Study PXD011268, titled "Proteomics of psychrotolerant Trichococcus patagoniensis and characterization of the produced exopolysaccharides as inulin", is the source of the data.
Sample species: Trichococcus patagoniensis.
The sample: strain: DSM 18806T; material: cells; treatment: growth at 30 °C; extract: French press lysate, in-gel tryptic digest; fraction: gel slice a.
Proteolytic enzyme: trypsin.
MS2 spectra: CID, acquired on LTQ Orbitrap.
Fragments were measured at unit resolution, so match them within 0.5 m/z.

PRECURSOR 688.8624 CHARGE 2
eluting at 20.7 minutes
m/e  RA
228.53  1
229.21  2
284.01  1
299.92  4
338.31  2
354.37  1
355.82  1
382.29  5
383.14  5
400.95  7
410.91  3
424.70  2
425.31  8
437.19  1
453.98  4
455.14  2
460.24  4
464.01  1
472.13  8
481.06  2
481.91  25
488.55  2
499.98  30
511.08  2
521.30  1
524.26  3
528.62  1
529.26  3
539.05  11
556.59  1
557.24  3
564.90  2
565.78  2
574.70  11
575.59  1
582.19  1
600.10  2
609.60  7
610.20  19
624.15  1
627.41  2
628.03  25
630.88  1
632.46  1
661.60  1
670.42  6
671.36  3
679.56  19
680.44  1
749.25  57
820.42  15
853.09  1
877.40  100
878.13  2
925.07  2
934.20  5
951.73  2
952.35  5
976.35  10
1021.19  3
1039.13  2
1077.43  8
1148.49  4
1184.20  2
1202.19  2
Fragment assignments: b3 (299.92), b4-H2O (383.14), b4 (400.95), y3 (425.31), a5 (472.13), b5-H2O (481.91), y9 2+ (488.55), b5 (499.98), y4 (524.26), a6 (529.26), b6-H2O or y10 2+ (539.05), b6 (557.24), y11 2+ (574.70), a7 (600.10), b7-H2O (610.20), b7 (628.03), prec-H2O 2+ (679.56), y6 (749.25), y7 (820.42), y8 (877.40), b10 (952.35), y9 (976.35), y10 (1077.43), y11 (1148.49)
Candidates:
* VEATVGAPQVSYR | firm
Formula: C60H97N17O20
Precursor mass error: +0.5 ppm
Intensity explained: 81%
Cleavages seen: 8 of 12
Neutral mass: 1375.710 Da